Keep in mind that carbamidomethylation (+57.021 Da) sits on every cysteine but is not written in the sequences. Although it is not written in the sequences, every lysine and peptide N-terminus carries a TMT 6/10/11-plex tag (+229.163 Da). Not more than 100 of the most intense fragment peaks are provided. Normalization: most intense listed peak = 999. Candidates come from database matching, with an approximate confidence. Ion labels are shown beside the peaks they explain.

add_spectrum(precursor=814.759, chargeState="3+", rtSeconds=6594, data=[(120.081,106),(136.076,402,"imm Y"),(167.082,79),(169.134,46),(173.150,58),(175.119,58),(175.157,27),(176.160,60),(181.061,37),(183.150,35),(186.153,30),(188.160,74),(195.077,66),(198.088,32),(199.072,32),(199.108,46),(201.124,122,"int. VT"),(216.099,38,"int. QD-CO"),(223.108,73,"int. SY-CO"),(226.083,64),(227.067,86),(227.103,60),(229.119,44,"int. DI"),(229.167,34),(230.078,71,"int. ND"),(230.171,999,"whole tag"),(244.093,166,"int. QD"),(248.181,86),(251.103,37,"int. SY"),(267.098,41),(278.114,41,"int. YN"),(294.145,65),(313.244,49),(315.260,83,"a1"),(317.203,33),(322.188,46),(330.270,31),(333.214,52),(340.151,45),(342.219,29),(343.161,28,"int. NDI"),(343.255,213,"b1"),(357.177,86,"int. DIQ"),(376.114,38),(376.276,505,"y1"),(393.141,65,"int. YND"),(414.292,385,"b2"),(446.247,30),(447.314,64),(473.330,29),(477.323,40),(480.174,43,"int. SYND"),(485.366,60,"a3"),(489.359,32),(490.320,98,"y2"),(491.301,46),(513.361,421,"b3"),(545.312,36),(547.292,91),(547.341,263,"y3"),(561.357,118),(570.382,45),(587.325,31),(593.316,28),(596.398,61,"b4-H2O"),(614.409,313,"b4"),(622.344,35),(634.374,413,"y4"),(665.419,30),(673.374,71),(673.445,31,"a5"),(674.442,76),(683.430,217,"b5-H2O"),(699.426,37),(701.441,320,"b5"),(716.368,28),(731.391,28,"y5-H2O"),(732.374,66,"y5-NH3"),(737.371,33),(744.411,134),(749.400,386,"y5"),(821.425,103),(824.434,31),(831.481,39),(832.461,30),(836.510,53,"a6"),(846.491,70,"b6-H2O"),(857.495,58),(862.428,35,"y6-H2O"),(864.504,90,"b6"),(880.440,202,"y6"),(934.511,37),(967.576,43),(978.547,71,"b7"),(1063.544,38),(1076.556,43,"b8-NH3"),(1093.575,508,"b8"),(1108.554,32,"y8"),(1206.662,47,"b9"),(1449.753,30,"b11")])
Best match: LAVTSYNDIQDLMDSGNK
ID confidence: confident, 99%
Runners-up: none found
Mods: only the fixed ones; Explained intensity: 71%; Taxon: Mus musculus; Precursor neutral mass: 2441.255 Da; Residues whose order the peaks leave open: none

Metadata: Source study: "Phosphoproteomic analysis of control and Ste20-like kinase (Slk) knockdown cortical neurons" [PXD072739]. Sample species: Mus musculus. Experimental condition: material: cultured cortical neurons; time: 14-15 days in vitro; medium: Basal Medium Eagle with B-27, FBS, glucose, L-glutamine; extract: phosphopeptide enrichment; mixed conditions: control vector (channels 126-128C) and Slk knockdown shRNA (channels 129N-131). Protein cleavage by trypsin. MS/MS on Q Exactive, fragmentation by HCD.